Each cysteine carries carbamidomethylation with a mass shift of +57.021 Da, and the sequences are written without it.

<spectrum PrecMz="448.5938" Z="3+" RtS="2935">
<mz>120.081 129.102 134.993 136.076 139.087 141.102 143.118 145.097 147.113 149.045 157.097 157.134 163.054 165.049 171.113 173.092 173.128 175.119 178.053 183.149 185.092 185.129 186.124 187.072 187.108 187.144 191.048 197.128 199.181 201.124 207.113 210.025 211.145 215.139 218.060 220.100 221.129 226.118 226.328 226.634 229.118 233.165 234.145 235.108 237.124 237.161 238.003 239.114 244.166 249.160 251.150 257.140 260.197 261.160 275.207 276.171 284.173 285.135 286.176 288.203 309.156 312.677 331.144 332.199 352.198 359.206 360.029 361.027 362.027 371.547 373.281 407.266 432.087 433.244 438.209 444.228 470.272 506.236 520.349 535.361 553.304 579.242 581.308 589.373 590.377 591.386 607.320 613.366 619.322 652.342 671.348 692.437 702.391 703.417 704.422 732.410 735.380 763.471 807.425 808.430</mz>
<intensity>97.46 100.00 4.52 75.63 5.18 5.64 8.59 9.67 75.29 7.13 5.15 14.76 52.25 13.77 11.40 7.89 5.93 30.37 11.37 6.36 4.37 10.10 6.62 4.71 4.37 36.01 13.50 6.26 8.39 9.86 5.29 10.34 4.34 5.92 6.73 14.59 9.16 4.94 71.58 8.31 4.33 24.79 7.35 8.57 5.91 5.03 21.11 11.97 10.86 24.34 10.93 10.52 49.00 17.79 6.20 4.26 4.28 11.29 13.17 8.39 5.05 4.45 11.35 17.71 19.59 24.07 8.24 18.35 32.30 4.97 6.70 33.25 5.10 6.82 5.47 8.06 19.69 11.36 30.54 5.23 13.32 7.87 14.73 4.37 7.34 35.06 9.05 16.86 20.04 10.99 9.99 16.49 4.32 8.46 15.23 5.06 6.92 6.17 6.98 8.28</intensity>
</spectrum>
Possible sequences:
1) TLHTQATALFIK (confidence 99%)
Mass error: -1.0 ppm
Bond coverage: 9 of 11
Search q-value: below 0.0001
Taxon: Rattus norvegicus
Measured neutral mass: 1342.760 Da
Peak identities: immonium F (120.081), y1-H2O (129.102), y1 (147.113), a2 (187.144), b2-H2O (197.128), b2 (215.139), y2 (260.197), internal TAL (286.176), internal ALF (332.199), b3 (352.198), y3 (407.266), internal TALF (433.244), internal HTQA (438.209), y4 (520.349), b5 (581.308), y5 (591.386), b6 (652.342), y6 (692.437), b7-H2O (735.380), y7 (763.471)

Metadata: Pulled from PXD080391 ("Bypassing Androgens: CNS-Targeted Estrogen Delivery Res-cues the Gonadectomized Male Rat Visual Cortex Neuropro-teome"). This sample is of Rattus norvegicus origin. Sample conditions: strain: Brown Norway; material: visual cortex; treatment: orchiectomy. Proteolysis was carried out with trypsin. The mass spectrometer used for acquisition was Orbitrap Exploris 480.